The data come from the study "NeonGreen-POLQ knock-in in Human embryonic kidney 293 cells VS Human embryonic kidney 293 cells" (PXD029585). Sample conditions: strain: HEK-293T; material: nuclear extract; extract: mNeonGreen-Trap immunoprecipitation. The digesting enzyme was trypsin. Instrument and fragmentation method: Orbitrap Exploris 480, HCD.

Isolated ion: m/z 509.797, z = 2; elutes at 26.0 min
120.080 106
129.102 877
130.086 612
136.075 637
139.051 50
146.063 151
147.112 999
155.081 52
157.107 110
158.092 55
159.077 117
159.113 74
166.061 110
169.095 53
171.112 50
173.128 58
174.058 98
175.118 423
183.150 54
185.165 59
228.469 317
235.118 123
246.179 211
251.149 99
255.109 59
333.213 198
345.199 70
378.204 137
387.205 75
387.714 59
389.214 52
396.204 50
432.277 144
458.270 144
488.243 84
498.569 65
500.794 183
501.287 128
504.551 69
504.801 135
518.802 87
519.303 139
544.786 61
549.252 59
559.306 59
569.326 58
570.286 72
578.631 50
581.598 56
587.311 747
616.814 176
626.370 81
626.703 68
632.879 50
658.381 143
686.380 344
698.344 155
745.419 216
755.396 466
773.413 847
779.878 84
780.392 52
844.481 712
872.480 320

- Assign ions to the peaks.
  147.112 (y1 +K), 246.179 (y2 +V), 333.213 (y3 +S), 432.277 (y4 +V), 458.270 (b4), 587.311 (b5 +E), 686.380 (b6 +V), 773.413 (b7 +S), 387.205 (b7++), 872.480 (b8 +V), 129.102 (y1-H2O), 130.086 (y1-NH3), 844.481 (y8-H2O), 570.286 (b5-NH3), 755.396 (b7-H2O), 378.204 (b7-H2O++), 658.381 (a6), 745.419 (a7), 500.794 (parent-H2O++), 501.287 (parent-NH3++)

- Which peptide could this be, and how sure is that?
  RTSIEVSVK
Probability correct: 99%